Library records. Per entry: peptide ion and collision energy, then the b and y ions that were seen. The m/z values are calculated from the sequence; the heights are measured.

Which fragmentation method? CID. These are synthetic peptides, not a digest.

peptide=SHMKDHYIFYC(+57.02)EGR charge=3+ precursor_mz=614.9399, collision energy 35
225.098 0.27 <b2>
232.140 0.07 <y2>
300.134 0.01 <b5^2>
342.642 0.02 <y5^2>
356.139 0.09 <b3>
361.183 0.04 <y3>
368.663 0.06 <b6^2>
416.176 0.06 <y6^2>
450.195 0.40 <b7^2>
472.718 0.02 <y7^2>
484.234 0.06 <b4>
506.737 0.87 <b8^2>
521.214 0.24 <y4>
554.250 0.04 <y8^2>
580.271 0.43 <b9^2>
599.261 0.03 <b5>
622.779 0.01 <y9^2>
661.803 0.19 <b10^2>
680.293 0.02 <y10^2>
684.277 0.46 <y5>
736.320 0.11 <b6>
741.818 0.04 <b11^2>
744.340 0.11 <y11^2>
806.340 0.13 <b12^2>
809.861 0.52 <y12^2>
831.345 1.00 <y6>
834.850 0.04 <b13^2>
899.383 0.04 <b7>
944.429 0.33 <y7>
1012.467 0.04 <b8>
1107.493 0.06 <y8>
1159.535 0.01 <b9>

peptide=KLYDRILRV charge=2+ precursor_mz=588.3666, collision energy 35
242.186 0.05 <b2>
274.187 0.05 <y2>
328.732 0.48 <y5^2>
386.245 0.05 <y6^2>
387.271 0.12 <y3>
405.250 0.04 <b3>
451.777 0.05 <b7^2>
467.777 0.11 <y7^2>
500.355 0.25 <y4>
520.277 0.84 <b4>
524.319 0.16 <y8^2>
529.827 1.00 <b8^2>
656.457 0.70 <y5>
676.378 0.09 <b5>
771.484 0.04 <y6>
789.462 0.04 <b6>
902.546 0.25 <b7>
934.547 0.02 <y7>

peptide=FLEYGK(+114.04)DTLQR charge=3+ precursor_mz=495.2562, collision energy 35
175.119 0.02 <y1>
261.160 0.21 <b2>
303.178 0.07 <y2>
390.202 0.08 <b3>
416.262 0.09 <y3>
426.716 0.03 <b6^2>
437.741 0.04 <y6^2>
466.251 0.16 <y7^2>
484.230 0.04 <b7^2>
517.309 0.08 <y4>
534.753 0.02 <b8^2>
547.783 0.34 <y8^2>
553.266 0.03 <b4>
591.295 0.02 <b9^2>
610.287 0.01 <b5>
612.304 1.00 <y9^2>
632.336 0.11 <y5>
655.325 0.01 <b10^2>
668.846 0.09 <y10^2>